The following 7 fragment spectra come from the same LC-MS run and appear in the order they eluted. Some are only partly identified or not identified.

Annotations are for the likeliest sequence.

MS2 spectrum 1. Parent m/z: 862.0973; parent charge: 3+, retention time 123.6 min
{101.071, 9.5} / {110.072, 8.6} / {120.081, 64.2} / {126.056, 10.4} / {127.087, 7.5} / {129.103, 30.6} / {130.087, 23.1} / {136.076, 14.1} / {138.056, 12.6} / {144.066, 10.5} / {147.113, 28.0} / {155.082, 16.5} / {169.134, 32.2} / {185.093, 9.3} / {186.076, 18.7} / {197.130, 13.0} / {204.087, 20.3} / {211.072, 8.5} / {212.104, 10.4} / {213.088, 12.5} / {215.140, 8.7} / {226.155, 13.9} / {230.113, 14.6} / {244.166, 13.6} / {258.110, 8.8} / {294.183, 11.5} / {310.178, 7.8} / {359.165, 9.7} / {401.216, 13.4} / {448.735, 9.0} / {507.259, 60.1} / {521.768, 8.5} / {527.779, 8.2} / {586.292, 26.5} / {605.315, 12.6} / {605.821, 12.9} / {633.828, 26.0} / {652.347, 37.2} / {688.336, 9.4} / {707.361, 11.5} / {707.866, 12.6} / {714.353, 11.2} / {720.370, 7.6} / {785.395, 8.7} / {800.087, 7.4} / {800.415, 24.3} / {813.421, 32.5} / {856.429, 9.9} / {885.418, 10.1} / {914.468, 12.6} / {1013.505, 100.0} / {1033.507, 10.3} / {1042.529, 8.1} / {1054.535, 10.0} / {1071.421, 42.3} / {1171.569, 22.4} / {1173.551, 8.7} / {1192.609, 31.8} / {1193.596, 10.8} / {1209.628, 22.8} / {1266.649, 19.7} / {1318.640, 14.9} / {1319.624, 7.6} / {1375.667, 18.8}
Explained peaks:
* 147.113 = y1 +K
* 310.178 = y2 +Y
* 401.216 = y6^2+
* 1013.505 = y8 +PD
* 507.259 = y8^2+
* 1209.628 = y10 +PV
* 605.315 = y10^2+
* 1266.649 = y11 +G
* 633.828 = y11^2+
* 707.361 = y12^2+ +F
* 714.353 = b7
* 813.421 = b8 +V
* 914.468 = b9 +T
* 1042.529 = b10 +Q
* 521.768 = b10^2+
* 1171.569 = b11 +E
* 586.292 = b11^2+
* 1318.640 = b12 +F
* 1375.667 = b13 +G
* 688.336 = b13^2+
* 129.103 = y1-18
* 130.087 = y1-17
* 1192.609 = y10-17
* 448.735 = b9-18^2+
* 856.429 = parent-17^3+
* 127.087 = internal GP-28
* 155.082 = internal GP
* 169.134 = internal PV-28
* 185.093 = internal PD-28
* 197.130 = internal PV
* 212.104 = internal TQ-18
* 213.088 = internal PD
* 230.113 = internal TQ
* 258.110 = internal QE
* 294.183 = internal PVP
* 101.071 = Q immonium
* 120.081 = F immonium
* 136.076 = Y immonium
* 605.821 = y10^2+ 13C
* 707.866 = y12^2+ 13C
Ranking:
- AN(deam)SVRNAVTQEFGPVPDTARYYK, fair, 65%
- ANSVRN(deam)AVTQEFGPVPDTARYYK, speculative, 30%
Protein's organism: Homo sapiens
Neutral mass: 2583.270 Da

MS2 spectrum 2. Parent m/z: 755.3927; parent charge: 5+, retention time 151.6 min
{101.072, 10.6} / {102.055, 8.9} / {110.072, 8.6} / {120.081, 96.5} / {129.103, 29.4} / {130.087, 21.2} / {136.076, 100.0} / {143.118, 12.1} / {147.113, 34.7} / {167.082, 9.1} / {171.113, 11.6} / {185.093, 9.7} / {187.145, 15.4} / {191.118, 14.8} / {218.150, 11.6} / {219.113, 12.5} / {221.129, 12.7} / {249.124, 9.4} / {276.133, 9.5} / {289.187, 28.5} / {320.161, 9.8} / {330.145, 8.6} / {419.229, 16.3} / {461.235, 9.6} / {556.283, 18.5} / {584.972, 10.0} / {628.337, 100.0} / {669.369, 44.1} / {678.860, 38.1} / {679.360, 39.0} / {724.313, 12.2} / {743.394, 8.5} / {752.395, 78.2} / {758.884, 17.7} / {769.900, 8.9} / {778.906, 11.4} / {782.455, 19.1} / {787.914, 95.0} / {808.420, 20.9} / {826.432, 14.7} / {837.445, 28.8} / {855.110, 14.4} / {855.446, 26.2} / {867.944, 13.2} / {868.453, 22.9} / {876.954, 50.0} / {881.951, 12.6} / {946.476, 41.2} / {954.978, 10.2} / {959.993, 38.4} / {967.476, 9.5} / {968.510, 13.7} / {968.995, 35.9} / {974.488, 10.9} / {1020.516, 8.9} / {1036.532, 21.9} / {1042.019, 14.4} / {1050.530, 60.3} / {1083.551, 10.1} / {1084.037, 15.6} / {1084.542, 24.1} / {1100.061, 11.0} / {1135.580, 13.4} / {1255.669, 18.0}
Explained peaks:
* 147.113 = y1 +K
* 218.150 = y2 +A
* 289.187 = y3 +A
* 461.235 = y5 +GD
* 1255.669 = y12
* 628.337 = y12^2+
* 419.229 = y12^3+
* 678.860 = y13^2+ +T
* 752.395 = y14^2+ +F
* 787.914 = y15^2+ +A
* 837.445 = y16^2+ +V
* 556.283 = b5
* 669.369 = b6 +I
* 782.455 = b7 +I
* 968.510 = b9 +AN(deam)
* 1083.551 = b10 +D
* 826.432 = b15^2+
* 876.954 = b16^2+ +T
* 584.972 = b16^3+
* 968.995 = b18^2+ +PS
* 1050.530 = b19^2+ +Y
* 1100.061 = b20^2+ +V
* 1135.580 = b21^2+ +A
* 129.103 = y1-18
* 130.087 = y1-17
* 743.394 = y14-18^2+
* 778.906 = y15-18^2+
* 867.944 = b16-18^2+
* 959.993 = b18-18^2+
* 1042.019 = b19-17^2+
* 143.118 = internal VA-28
* 167.082 = internal PS-18
* 171.113 = internal VA
* 185.093 = internal PS
* 191.118 = internal AF-28
* 219.113 = internal AF
* 221.129 = internal FT-28
* 249.124 = internal FT
* 320.161 = internal AFT
* 101.072 = Q immonium
* 102.055 = E immonium
* 120.081 = F immonium
* 136.076 = Y immonium
* 679.360 = y13^2+ 13C
* 868.453 = b16-18^2+ 13C
Ranking:
- NGRVEIIAN(deam)DQGNRITPSYVAFTPEGERLIGDAAK, good, 95%
Share of listed intensity explained: 81%
Cleavages seen: 17 of 34
Protein's organism: Homo sapiens
Neutral mass: 3771.927 Da

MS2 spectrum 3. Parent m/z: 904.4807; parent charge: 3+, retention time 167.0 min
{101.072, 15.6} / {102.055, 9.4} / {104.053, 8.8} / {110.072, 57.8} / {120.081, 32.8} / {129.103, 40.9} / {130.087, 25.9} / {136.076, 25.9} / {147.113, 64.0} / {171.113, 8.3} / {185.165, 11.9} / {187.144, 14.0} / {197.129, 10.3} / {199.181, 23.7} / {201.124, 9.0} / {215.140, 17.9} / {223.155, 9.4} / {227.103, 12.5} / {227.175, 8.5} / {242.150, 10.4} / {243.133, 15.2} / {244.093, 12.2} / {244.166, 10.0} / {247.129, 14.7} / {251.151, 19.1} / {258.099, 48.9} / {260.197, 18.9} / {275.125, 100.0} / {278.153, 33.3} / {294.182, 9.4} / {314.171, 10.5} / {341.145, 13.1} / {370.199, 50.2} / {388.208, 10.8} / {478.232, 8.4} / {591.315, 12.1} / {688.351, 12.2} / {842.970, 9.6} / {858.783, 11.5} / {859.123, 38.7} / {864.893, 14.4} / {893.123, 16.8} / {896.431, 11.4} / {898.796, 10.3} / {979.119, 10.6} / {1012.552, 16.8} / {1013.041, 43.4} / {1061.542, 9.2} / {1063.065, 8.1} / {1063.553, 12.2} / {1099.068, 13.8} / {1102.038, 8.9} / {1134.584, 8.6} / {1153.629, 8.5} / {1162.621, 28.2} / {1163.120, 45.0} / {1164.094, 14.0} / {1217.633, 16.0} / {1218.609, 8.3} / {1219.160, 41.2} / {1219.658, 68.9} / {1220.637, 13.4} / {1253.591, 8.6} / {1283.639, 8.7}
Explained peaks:
* 147.113 = y1 +K
* 278.153 = y2 +M
* 478.232 = y4 +AE
* 591.315 = y5 +L
* 1012.552 = y17^2+
* 1063.065 = y18^2+ +T
* 1162.621 = y21^2+ +GAA
* 1219.160 = y22^2+ +L
* 275.125 = b2 +HH
* 388.208 = b3 +L
* 688.351 = b7
* 1217.633 = b22^2+
* 129.103 = y1-18
* 130.087 = y1-17
* 1153.629 = y21-18^2+
* 370.199 = b3-18
* 896.431 = b9-18
* 247.129 = a2
* 898.796 = parent-17^3+
* 171.113 = internal LG
* 199.181 = internal LL-28
* 215.140 = internal EI-28
* 223.155 = internal HL-28
* 227.103 = internal PE
* 227.175 = internal LL
* 242.150 = internal LGA
* 243.133 = internal EI
* 244.093 = internal EN
* 251.151 = internal HL
* 314.171 = internal ELA
* 341.145 = internal PEN
* 102.055 = E immonium
* 104.053 = M immonium
* 110.072 = H immonium
* 1163.120 = y21^2+ 13C
* 1219.658 = y22^2+ 13C
Ranking:
- HHLGAATPENPEIELLRLELAEMK, good, 90%
Share of listed intensity explained: 65%
Cleavages seen: 8 of 23
Protein's organism: Homo sapiens
Neutral mass: 2710.420 Da

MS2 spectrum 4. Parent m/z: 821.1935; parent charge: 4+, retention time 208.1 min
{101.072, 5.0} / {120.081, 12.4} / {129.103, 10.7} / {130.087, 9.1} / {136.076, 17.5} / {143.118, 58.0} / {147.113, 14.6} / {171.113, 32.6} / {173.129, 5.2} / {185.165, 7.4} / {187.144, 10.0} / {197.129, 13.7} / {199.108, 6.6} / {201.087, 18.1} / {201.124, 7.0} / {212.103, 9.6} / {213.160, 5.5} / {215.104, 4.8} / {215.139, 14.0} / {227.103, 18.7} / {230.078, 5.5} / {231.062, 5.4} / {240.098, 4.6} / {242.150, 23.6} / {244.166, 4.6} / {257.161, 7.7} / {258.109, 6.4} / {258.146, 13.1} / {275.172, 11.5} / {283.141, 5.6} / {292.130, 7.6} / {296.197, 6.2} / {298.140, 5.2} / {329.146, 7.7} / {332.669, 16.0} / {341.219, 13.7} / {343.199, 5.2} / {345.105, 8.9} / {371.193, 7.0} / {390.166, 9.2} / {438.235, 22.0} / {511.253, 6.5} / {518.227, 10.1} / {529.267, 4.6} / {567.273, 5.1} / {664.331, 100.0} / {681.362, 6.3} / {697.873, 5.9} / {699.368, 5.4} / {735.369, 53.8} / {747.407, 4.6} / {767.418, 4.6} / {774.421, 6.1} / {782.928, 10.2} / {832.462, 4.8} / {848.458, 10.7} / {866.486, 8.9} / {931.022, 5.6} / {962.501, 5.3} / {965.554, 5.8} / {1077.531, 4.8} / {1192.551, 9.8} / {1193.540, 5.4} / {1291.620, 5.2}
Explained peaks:
* 147.113 = y1 +K
* 275.172 = y2 +Q
* 438.235 = y3 +Y
* 567.273 = y4 +E
* 664.331 = y5 +P
* 332.669 = y5^2+
* 735.369 = y6 +A
* 848.458 = y7 +L
* 962.501 = y8 +N
* 1077.531 = y9 +D
* 1192.551 = y10 +D
* 1291.620 = y11 +V
* 171.113 = b2 +GI
* 242.150 = b3 +A
* 371.193 = b4 +E
* 699.368 = b7 +QTV
* 747.407 = b14^2+
* 782.928 = b15^2+ +A
* 832.462 = b16^2+ +V
* 129.103 = y1-18
* 130.087 = y1-17
* 257.161 = y2-18
* 258.146 = y2-17
* 681.362 = b7-18
* 774.421 = b15-17^2+
* 931.022 = b18-17^2+
* 143.118 = a2
* 343.199 = a4
* 173.129 = internal TV-28
* 185.165 = internal VL-28
* 187.144 = internal TL-28
* 197.129 = internal TL-18
* 199.108 = internal PE-28
* 201.087 = internal AE
* 201.124 = internal TV
* 212.103 = internal NP
* 213.160 = internal VL
* 215.104 = internal VD
* 215.139 = internal TL
* 227.103 = internal PE
* 230.078 = internal DN
* 231.062 = internal DD
* 240.098 = internal EQ-18
* 258.109 = internal EQ
* 283.141 = internal PNA
* 292.130 = internal YQ
* 298.140 = internal APE
* 329.146 = internal AEQ
* 345.105 = internal DDN
* 390.166 = internal PEY
* 518.227 = internal PEYQ
* 101.072 = Q immonium
* 136.076 = Y immonium
Ranking:
- GIAEQTVVTLRNPNAVLTLVDDNLAPEYQK, firm, 99%
Share of listed intensity explained: 90%
Cleavages seen: 18 of 29
Protein's organism: Homo sapiens
Neutral mass: 3280.745 Da

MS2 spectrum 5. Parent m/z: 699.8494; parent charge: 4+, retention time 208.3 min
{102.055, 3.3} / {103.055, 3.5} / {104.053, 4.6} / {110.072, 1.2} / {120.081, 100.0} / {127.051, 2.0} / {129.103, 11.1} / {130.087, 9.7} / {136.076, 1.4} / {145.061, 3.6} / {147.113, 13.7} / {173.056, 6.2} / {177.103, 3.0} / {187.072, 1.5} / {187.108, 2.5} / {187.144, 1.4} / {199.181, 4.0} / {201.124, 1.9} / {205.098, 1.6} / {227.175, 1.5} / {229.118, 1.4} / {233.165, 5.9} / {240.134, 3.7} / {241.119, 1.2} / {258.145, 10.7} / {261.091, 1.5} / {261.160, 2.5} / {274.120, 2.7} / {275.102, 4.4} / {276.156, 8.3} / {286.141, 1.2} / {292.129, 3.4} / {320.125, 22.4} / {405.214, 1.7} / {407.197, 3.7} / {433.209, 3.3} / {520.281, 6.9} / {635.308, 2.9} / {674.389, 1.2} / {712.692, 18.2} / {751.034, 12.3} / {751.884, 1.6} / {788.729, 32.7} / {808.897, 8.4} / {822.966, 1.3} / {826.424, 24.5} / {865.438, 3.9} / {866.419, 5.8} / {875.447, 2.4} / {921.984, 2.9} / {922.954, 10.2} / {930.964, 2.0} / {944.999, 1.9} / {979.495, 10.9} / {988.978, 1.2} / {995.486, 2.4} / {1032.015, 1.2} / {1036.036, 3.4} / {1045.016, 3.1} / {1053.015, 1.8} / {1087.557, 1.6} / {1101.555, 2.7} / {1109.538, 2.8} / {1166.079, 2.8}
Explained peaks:
* 147.113 = y1 +K
* 276.156 = y2 +E
* 407.197 = y3 +M
* 520.281 = y4 +L
* 635.308 = y5 +D
* 712.692 = y18^3+
* 751.034 = y19^3+ +D
* 788.729 = y20^3+ +L
* 826.424 = y21^3+ +L
* 875.447 = y22^3+ +F
* 173.056 = b2 +N(deam)G
* 320.125 = b3 +F
* 433.209 = b4 +L
* 129.103 = y1-18
* 130.087 = y1-17
* 258.145 = y2-18
* 145.061 = a2
* 292.129 = a3
* 405.214 = a4
* 177.103 = internal GF-28
* 199.181 = internal LL-28
* 201.124 = internal TV
* 205.098 = internal GF
* 227.175 = internal LL
* 229.118 = internal LD
* 233.165 = internal FL-28
* 261.091 = internal EM
* 261.160 = internal FL
* 286.141 = internal LDG
* 102.055 = E immonium
* 104.053 = M immonium
* 120.081 = F immonium
Ranking:
- N(deam)GFLLDGFPRTVRQAEMLDDLMEK, good, 90%
Share of listed intensity explained: 77%
Cleavages seen: 10 of 23
Protein's organism: Homo sapiens
Neutral mass: 2795.368 Da

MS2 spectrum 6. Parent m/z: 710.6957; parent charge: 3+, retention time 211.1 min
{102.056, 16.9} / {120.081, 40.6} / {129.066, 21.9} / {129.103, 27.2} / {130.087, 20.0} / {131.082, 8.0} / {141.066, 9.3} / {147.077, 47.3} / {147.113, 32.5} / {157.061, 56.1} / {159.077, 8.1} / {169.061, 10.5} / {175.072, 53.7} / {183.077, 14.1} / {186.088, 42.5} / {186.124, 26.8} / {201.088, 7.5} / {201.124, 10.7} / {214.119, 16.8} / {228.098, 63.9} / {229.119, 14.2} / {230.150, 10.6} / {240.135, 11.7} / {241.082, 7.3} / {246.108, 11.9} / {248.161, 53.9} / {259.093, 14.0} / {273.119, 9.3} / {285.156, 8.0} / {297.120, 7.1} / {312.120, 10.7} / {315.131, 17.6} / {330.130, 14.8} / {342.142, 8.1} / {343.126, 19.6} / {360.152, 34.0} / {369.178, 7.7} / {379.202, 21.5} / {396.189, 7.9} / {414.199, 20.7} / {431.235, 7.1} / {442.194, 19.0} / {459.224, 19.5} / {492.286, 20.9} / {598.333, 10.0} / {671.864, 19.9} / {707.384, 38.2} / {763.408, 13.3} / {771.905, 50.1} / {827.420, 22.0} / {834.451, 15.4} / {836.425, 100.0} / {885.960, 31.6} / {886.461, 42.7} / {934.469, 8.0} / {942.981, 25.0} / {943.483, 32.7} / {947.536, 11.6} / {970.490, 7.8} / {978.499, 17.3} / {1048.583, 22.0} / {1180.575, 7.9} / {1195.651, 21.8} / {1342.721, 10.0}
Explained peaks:
* 147.113 = y1 +K
* 248.161 = y2 +T
* 379.202 = y3 +M
* 492.286 = y4 +I
* 763.408 = y6 +RD
* 834.451 = y7 +A
* 947.536 = y8 +L
* 1048.583 = y9 +T
* 1195.651 = y10 +F
* 598.333 = y10^2+
* 1342.721 = y11 +F
* 671.864 = y11^2+
* 707.384 = y12^2+ +A
* 771.905 = y13^2+ +E
* 836.425 = y14^2+ +E
* 885.960 = y15^2+ +V
* 942.981 = y16^2+ +N
* 978.499 = y17^2+ +A
* 175.072 = b2 +SS
* 246.108 = b3 +A
* 360.152 = b4 +N
* 459.224 = b5 +V
* 129.103 = y1-18
* 130.087 = y1-17
* 230.150 = y2-18
* 827.420 = y14-18^2+
* 934.469 = y16-17^2+
* 157.061 = b2-18
* 228.098 = b3-18
* 342.142 = b4-18
* 343.126 = b4-17
* 442.194 = b5-17
* 147.077 = a2
* 131.082 = internal SA-28
* 141.066 = internal SA-18
* 159.077 = internal SA
* 183.077 = internal EA-18
* 186.088 = internal AN
* 186.124 = internal NV-28
* 201.088 = internal EA
* 201.124 = internal VE-28
* 214.119 = internal NV
* 229.119 = internal VE
* 241.082 = internal EE-18
* 259.093 = internal EE
* 273.119 = internal SAN
* 285.156 = internal ANV
* 312.120 = internal EEA-18
* 330.130 = internal EEA
* 396.189 = internal FFT
* 414.199 = internal ANVE
* 102.056 = E immonium
* 120.081 = F immonium
* 886.461 = y15^2+ 13C
* 943.483 = y16^2+ 13C
Ranking:
- SSANVEEAFFTLARDIMTK, firm, 99%
Share of listed intensity explained: 93%
Cleavages seen: 16 of 18
Protein's organism: Homo sapiens
Neutral mass: 2129.065 Da

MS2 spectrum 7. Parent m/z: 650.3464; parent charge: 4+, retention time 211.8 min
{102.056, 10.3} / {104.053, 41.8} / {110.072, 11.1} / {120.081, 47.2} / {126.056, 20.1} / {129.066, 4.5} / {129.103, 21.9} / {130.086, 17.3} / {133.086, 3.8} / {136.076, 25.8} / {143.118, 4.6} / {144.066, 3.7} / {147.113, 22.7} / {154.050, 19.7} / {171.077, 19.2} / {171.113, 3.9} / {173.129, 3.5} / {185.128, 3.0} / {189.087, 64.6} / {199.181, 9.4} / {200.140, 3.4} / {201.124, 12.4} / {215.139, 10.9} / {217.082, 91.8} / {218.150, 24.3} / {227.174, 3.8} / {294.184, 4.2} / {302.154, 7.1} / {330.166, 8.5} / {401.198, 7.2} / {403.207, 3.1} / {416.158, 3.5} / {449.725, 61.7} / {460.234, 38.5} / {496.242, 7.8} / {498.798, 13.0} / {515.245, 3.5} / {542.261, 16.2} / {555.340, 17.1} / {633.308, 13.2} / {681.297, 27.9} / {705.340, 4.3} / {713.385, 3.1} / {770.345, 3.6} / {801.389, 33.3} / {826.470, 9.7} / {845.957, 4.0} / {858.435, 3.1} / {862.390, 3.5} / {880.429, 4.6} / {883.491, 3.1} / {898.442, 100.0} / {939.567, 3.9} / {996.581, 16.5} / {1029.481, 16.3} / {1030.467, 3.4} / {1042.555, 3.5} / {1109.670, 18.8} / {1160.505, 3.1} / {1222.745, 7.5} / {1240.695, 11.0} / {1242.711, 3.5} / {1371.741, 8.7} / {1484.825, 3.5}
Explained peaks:
* 147.113 = y1 +K
* 218.150 = y2 +A
* 496.242 = y4 +YD
* 801.389 = y7 +PAH
* 401.198 = y7^2+
* 898.442 = y8 +P
* 449.725 = y8^2+
* 1029.481 = y9 +M
* 515.245 = y9^2+
* 217.082 = b2 +SE
* 330.166 = b3 +I
* 1042.555 = b10
* 129.103 = y1-18
* 130.086 = y1-17
* 200.140 = y2-18
* 201.124 = y2-17
* 880.429 = y8-18
* 189.087 = a2
* 143.118 = internal LG-28
* 171.113 = internal LG
* 185.128 = internal LA
* 199.181 = internal LI-28
* 227.174 = internal LI
* 302.154 = internal GLM
* 403.207 = internal PPAH
* 416.158 = internal HYD
* 681.297 = internal PPAHYD
* 102.056 = E immonium
* 104.053 = M immonium
* 110.072 = H immonium
* 136.076 = Y immonium
Ranking:
- SEISGDLARLILGLMMPPAHYDAK, good, 90%
Share of listed intensity explained: 65%
Cleavages seen: 9 of 23
Protein's organism: Homo sapiens
Neutral mass: 2597.356 Da

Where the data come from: Organism of origin: Homo sapiens. Sample details: method: Q Exactive, LC-MS/MS. Proteins were subjected to digestion with trypsin. For these spectra the fragmentation method was HCD.